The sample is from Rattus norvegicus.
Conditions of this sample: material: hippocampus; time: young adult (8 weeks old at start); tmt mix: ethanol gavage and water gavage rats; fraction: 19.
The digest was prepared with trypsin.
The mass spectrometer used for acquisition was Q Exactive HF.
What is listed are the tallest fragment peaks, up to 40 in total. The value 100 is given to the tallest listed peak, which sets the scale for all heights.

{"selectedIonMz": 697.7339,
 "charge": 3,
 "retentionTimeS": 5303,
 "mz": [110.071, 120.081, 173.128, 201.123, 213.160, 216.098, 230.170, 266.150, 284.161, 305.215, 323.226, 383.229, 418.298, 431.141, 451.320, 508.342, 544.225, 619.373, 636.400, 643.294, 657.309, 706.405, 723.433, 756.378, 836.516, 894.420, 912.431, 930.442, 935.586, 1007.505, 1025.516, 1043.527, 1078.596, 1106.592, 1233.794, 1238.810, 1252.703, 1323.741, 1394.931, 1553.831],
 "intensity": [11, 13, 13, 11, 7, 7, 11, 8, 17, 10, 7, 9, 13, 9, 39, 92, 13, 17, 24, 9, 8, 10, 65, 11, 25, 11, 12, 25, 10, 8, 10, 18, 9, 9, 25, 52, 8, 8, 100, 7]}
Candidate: LSTVVDADEIIVLSQGK[TMTpro]
Reliability: near certain
Calculated monoisotopic mass: 2090.1795 Da; Intensity explained: 56%; Backbone bonds with an ion: 9 of 16; Protein match: Iron-sulfur clusters transporter ABCB7, mitochondrial (Abcb7, Q704E8); Position in protein: 667-683; Protein's organism: Rattus norvegicus; Neutral mass: 2090.180 Da
Matched peaks:
m/z 173.128: a(2)
m/z 201.123: b(2)
m/z 213.160: int. IV
m/z 216.098: int. SQ
m/z 284.161: b(3)-H2O
m/z 305.215: whole tag
m/z 383.229: b(4)-H2O
m/z 431.141: int. DADE
m/z 451.320: y(1)
m/z 508.342: y(2)
m/z 619.373: y(3)-NH3
m/z 636.400: y(3)
m/z 706.405: y(4)-NH3
m/z 723.433: y(4)
m/z 836.516: y(5)
m/z 912.431: b(9)-H2O
m/z 930.442: b(9)
m/z 935.586: y(6)
m/z 1025.516: b(10)-H2O
m/z 1043.527: b(10)